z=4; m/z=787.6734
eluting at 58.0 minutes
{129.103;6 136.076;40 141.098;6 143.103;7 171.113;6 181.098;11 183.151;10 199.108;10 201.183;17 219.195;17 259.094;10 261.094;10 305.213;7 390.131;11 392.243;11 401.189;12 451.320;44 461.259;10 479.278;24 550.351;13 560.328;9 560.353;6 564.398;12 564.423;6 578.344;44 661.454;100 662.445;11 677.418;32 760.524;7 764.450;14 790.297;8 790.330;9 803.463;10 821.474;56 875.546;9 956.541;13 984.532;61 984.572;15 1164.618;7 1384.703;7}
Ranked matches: {"(+304.21)-SSVVSGYPTMAMEEMVGVLDVPLK(+304.21)": "secure, 99%"}
Elemental formula: C125[13C]14H231N31[15N]2O42S3
Monoisotopic mass: 3146.6527 Da
Bonds covered: 13 of 23
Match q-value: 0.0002
Peak assignments: 136.076 [imm Y], 171.113 [int(PT-CO)], 181.098 [int(PT-H2O)], 199.108 [int(PT)], 259.094 [int(EE)], 305.213 [cleaved tag], 390.131 [int(MEE)], 392.243 [b1], 451.320 [y1], 461.259 [b2-H2O], 479.278 [b2], 550.351 [a3], 560.328 [b3-H2O], 564.398 [y2], 578.344 [b3], 661.454 [y3], 677.418 [b4], 760.524 [y4], 764.450 [b5], 803.463 [b6-H2O], 821.474 [b6], 875.546 [y5], 956.541 [a7], 984.532 [b7], 1164.618 [b9-H2O], 1384.703 [b11]

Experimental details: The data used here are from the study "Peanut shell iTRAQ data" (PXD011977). Species: Arachis hypogaea. Sample details: run type: fraction series; material: shell; extract: high-pH reversed-phase peptide fraction; itraq channels: mixed treatment conditions. Digestion of the proteins employed trypsin. Spectrometer: TripleTOF 5600.